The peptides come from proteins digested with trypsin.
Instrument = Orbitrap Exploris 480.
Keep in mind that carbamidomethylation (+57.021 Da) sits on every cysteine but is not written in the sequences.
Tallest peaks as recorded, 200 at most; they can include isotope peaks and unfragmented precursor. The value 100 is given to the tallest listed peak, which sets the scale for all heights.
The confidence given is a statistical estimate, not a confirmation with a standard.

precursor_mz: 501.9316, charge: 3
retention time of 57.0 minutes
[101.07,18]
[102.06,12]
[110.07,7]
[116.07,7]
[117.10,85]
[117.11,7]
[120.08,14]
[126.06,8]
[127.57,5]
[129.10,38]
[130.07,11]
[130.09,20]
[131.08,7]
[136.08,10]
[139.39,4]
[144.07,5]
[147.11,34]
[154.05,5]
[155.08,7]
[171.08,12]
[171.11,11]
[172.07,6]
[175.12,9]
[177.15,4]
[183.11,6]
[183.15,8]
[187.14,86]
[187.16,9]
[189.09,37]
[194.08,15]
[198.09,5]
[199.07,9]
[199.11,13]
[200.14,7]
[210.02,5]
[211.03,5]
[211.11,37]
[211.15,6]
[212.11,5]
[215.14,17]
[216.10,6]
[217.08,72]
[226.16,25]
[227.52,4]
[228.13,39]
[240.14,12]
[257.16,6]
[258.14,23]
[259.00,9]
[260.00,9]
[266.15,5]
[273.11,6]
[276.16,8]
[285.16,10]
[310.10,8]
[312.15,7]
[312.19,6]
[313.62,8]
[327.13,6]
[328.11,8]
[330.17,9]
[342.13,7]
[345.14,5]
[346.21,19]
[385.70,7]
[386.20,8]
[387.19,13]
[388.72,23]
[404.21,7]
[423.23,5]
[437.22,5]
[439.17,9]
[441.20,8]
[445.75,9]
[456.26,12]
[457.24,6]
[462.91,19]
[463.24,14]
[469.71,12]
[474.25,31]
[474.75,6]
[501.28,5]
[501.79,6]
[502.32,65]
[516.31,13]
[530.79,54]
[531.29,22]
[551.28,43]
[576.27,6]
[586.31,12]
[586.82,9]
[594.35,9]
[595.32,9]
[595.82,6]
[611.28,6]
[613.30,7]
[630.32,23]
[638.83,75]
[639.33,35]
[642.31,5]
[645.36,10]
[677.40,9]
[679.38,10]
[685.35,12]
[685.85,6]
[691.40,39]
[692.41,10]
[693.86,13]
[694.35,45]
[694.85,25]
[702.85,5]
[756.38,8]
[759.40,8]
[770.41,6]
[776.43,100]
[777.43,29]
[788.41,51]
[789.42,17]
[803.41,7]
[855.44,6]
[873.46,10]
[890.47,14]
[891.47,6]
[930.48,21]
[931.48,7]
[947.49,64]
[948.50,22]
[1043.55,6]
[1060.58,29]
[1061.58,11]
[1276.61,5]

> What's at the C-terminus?
K, that is, lysine.

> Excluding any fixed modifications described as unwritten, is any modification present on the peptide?
None.

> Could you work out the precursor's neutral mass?
(m/z − 1.00728) × 3 = 1502.773 Da.

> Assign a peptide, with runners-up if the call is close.
VQSELGNPKFQEK
Probability correct: 99%

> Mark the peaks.
- y(6)+, 776.43
- y(11)++, 638.83
- int SE, 217.08
- y(8)+, 947.49
- y(9)++, 530.79
- y(12)-NH3++, 694.35
- y(4)+, 551.28
- b(2)+, 228.13
- y(1)-H2O+, 129.10
- int SE-CO, 189.09
- b(2)-NH3+, 211.11
- y(11)++ isotope, 639.33
- y(1)+, 147.11
- y(8)++, 474.25
- y(6)+ isotope, 777.43
- y(9)+, 1060.58
- y(12)-NH3++ isotope, 694.85
- int PK, 226.16
- y(11)-NH3++, 630.32
- y(6)++, 388.72
- y(2)-H2O+, 258.14
- y(8)+ isotope, 948.50
- y(9)++ isotope, 531.29
- y(8)-NH3+, 930.48
- y(1)-NH3+, 130.09
- immonium Q, 101.07
- y(7)+, 890.47
- immonium F, 120.08
- y(3)-NH3+, 387.19
- y(12)-H2O++, 693.86
- y(10)-H2O++, 586.31
- immonium E, 102.06
- y(9)+ isotope, 1061.58
- int LG, 171.11
- y(5)+, 679.38
- int LGN, 285.16
- y(7)-NH3+, 873.46
- int SE-H2O, 199.07
- y(7)++, 445.75
- int SEL, 330.17
- y(10)-H2O++ isotope, 586.82
- y(10)++, 595.32
- y(6)-NH3+, 759.40
- y(3)-H2O+, 386.20
- y(2)+, 276.16
- y(3)+, 404.21
- a(2)+, 200.14
- int SEL-H2O, 312.15
- y(8)-NH3+ isotope, 931.48
- int GN, 172.07
- int QS, 216.10
- y(10)++ isotope, 595.82
- y(9)-NH3+, 1043.55
- y(7)+ isotope, 891.47
- int QSE-H2O, 327.13
- y(8)++ isotope, 474.75
- int QSE, 345.14
- int QS-H2O, 198.09
- y(12)++, 702.85
- y(7)-NH3++, 437.22